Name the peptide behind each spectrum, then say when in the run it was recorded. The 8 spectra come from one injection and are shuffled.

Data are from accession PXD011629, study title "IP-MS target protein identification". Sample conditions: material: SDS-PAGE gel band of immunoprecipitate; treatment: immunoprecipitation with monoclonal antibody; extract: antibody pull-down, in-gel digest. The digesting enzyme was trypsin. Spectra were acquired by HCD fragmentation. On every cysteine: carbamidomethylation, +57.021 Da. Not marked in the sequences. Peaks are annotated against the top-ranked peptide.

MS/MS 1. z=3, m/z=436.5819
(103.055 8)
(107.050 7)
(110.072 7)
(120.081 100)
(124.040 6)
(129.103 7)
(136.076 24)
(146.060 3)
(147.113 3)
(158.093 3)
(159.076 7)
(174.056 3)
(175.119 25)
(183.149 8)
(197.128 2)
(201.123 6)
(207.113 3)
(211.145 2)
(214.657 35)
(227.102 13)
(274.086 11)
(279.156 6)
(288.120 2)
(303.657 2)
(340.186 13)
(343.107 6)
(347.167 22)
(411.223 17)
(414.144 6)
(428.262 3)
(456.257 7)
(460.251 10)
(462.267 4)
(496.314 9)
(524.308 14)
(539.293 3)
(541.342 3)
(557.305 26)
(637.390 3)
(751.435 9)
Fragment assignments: y1 (175.12), y3 (347.17), y4 (460.25), y5 (557.31), y5++ (279.16), b2 (211.15), b3 (340.19), b5 (524.31), b6 (637.39), b7 (751.44), y1-NH3 (158.09), y5-H2O (539.29), a2 (183.15), a5 (496.31), int PELA (411.22)
Rank 1: IPELAINPLGDR (confidence 0.99)
tR = 52.2 min

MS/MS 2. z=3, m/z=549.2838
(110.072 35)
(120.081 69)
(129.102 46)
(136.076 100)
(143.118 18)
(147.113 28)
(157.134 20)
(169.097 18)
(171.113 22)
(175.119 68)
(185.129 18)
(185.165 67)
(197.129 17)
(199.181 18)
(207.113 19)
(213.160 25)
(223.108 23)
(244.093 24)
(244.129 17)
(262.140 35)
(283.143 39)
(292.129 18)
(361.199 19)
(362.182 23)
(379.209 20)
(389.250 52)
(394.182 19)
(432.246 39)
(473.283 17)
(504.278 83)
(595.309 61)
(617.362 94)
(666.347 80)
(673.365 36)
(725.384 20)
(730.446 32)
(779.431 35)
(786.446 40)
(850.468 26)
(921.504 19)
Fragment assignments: y1 (175.12), y3 (389.25), y4 (504.28), y5 (617.36), y6 (730.45), b3 (379.21), y4-NH3++ (244.13), b3-H2O (361.20), b3-NH3 (362.18), H immonium (110.07), F immonium (120.08)
Rank 1: QLHFM[Oxidation]DQLLDTIR (confidence 0.99)
Probable co-eluting peptide: VINEPTAAALAYGLDK (3+, m/z 549.30): y1 (147.11), b2 (213.16), y2 (262.14), y4 (432.25), y5 (595.31), y6 (666.35), b7 (725.38), y7 (779.43), y8 (850.47), y9 (921.50)
tR = 50.1 min

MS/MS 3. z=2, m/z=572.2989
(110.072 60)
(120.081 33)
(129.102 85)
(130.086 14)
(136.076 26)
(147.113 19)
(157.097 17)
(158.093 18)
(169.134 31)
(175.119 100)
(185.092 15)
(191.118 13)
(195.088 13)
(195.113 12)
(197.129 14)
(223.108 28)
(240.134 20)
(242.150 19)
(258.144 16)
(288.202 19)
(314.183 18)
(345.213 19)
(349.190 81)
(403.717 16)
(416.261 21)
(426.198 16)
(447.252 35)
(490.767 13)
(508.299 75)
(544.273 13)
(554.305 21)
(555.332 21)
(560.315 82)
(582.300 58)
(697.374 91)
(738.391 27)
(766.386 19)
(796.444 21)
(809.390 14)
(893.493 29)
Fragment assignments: y1 (175.12), y2 (288.20), y3 (416.26), y5 (560.32), y6 (697.37), y6++ (349.19), y7 (796.44), y8 (893.49), y8++ (447.25), y9++ (490.77), y1-NH3 (158.09), a2 (223.11), int SP-CO (157.10), int PV-CO (169.13), int SP (185.09), int HG (195.09), int PV (197.13), int QL (242.15), H immonium (110.07), Y immonium (136.08)
Rank 1: YSPVHGSQLR (confidence 0.99)
tR = 23.5 min

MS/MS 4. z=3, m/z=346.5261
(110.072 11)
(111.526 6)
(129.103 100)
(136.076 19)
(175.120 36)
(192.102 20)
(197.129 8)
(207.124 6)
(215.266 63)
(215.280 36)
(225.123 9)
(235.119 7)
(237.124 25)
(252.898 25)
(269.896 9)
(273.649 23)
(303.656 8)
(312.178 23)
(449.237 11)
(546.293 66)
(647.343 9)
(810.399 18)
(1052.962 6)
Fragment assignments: y1 (175.12), y2 (312.18), y3 (449.24), y3++ (225.12), y4 (546.29), y4++ (273.65), y5 (647.34), y6 (810.40), int PH-CO (207.12), int PH (235.12), H immonium (110.07), Y immonium (136.08)
Rank 1: VKYTPHHR (confidence 0.98)
tR = 18.7 min

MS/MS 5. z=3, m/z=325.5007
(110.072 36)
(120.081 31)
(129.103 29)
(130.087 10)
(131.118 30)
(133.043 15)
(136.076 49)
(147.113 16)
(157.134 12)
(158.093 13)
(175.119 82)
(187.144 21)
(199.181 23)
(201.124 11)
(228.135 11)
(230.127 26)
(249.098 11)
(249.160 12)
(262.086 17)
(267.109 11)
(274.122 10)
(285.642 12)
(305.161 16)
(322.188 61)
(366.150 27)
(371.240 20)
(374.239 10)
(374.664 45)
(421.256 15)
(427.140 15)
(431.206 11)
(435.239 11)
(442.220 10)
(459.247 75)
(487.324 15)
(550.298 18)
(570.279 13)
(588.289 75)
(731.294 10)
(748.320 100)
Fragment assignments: y1 (175.12), y2 (322.19), y3 (459.25), y3++ (230.13), y4 (588.29), y5 (748.32), y5++ (374.66), y6++ (431.21), y1-NH3 (158.09), y2-NH3 (305.16), y3-NH3 (442.22), y4-H2O (570.28), y4-H2O++ (285.64), y5-NH3 (731.29), y5-NH3++ (366.15), a2 (199.18), int EH-H2O (249.10), int EH (267.11), int LC (274.12), int CEH (427.14), H immonium (110.07), F immonium (120.08), C(cam) immonium (133.04)
Rank 1: LLCEHFR (confidence 0.99)
tR = 28.8 min

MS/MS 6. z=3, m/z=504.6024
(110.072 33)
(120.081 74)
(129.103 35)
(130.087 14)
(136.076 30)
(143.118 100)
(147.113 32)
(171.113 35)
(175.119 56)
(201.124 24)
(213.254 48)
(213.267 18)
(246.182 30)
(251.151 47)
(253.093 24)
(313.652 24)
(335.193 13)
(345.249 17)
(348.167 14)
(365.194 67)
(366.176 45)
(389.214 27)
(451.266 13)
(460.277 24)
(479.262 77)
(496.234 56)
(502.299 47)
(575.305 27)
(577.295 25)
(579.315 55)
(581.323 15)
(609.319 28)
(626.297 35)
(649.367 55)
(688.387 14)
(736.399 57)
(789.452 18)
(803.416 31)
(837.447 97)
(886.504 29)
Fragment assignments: y1 (147.11), y3 (335.19), y5 (579.32), y7 (789.45), y8 (886.50), b2 (253.09), b3 (366.18), b4 (479.26), b5 (626.30), b5++ (313.65), y1-H2O (129.10), y1-NH3 (130.09), b3-H2O (348.17), a4 (451.27), H immonium (110.07), F immonium (120.08)
Rank 1: HDIIM[Oxidation]PPLPFTSK (confidence 0.99)
Probable co-eluting peptide: LHNMIVDLDNVVK (3+, m/z 503.94): y2 (246.18), b2 (251.15), y3 (345.25), b3 (365.19), b4 (496.23), b5 (609.32)
tR = 48.8 min

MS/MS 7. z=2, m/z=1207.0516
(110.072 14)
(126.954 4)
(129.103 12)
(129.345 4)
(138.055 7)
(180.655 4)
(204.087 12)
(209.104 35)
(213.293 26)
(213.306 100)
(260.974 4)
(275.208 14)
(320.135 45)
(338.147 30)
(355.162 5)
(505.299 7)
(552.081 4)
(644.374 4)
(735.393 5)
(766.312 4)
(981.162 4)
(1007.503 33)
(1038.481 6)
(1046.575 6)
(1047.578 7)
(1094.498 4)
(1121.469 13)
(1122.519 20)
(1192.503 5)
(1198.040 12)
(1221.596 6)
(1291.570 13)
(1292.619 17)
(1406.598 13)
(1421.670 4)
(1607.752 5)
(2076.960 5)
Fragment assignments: y2 (275.21), y4 (505.30), y6 (735.39), y9 (1007.50), y10 (1122.52), y11 (1221.60), y13 (1421.67), y14 (1607.75), y18++ (1038.48), b2 (209.10), b3 (338.15), b9 (1121.47), b10 (1192.50), b11 (1291.57), b12 (1406.60), y1-H2O (129.10), y19-NH3++ (1094.50), b3-H2O (320.14), prec-H2O++ (1198.04), int PEQ (355.16), H immonium (110.07)
Rank 1: HAEPEQNWEAVDGSQTETEKK (confidence 0.99)
tR = 27.4 min

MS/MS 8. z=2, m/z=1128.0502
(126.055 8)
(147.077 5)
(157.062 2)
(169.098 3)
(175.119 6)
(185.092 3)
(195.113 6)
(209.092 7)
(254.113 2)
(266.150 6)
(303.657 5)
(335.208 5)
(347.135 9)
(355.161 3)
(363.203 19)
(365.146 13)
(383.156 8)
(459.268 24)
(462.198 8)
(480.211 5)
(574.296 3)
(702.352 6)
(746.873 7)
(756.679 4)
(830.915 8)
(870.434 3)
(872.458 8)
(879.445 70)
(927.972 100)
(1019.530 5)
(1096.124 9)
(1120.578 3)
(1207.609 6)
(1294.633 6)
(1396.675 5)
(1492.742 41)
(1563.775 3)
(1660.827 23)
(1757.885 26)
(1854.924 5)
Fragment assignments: y1 (175.12), y4 (459.27), y5 (574.30), y6 (702.35), y8 (872.46), y9 (1019.53), y10 (1120.58), y11 (1207.61), y12 (1294.63), y14 (1492.74), y14++ (746.87), y15 (1563.78), y16 (1660.83), y16++ (830.92), y17 (1757.89), y17++ (879.45), y18 (1854.92), y18++ (927.97), y17-H2O++ (870.43), b2-H2O (209.09), b4-H2O (383.16), b5-H2O (480.21), int PA (169.10), int PS (185.09), int PP (195.11), int PPA (266.15), int PPPA (363.20)
Rank 1: EPSSPPPAPTSSTFGLQDGNLR (confidence 0.99)
tR = 43.6 min